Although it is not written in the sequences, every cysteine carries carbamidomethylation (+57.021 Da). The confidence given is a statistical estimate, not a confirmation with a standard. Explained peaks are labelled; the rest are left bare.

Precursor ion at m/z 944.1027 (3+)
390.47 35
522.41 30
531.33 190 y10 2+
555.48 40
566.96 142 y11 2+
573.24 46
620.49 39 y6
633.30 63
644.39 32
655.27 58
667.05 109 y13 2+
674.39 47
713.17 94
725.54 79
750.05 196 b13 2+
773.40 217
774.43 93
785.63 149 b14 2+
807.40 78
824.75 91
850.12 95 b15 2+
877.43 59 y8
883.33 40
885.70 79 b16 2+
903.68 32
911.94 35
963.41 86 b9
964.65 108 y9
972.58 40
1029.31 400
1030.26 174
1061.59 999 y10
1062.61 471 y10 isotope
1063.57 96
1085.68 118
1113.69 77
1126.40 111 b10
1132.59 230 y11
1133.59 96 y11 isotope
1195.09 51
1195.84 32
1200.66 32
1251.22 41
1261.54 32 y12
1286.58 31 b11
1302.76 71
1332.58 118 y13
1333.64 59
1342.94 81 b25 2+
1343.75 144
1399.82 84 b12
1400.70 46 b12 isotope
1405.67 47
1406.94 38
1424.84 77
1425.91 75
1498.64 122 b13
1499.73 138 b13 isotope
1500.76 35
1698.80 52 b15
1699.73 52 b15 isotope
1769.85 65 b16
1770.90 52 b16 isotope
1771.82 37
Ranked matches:
* DGFGDNPLFYCLVAEAPSEQTESGVK (90%)
Modifications: only the fixed ones | Chemical formula: C124H184N30O44S | Calculated mass: 2829.2803 Da | Error: +2.1 ppm | Intensity explained: 59% | Bonds covered: 12 of 25 | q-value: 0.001 | Source protein: Spermidine/spermine N(1)-acetyltransferase-like protein 1 (Satl1, Q9D5N8) | Residues: 618-643 | Measured neutral mass: 2829.286 Da | Residues whose order the peaks leave open: D1-F9, E19-Q20, T21-V25

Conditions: The sample under study is from Mus musculus. Recorded for this sample: material: testis; treatment: anti-ASB1 immunoprecipitation; extract: immunoprecipitate, in-gel tryptic digest. Protein cleavage by trypsin. Run on LTQ Orbitrap Velos. Fragment tolerance: 0.5 m/z.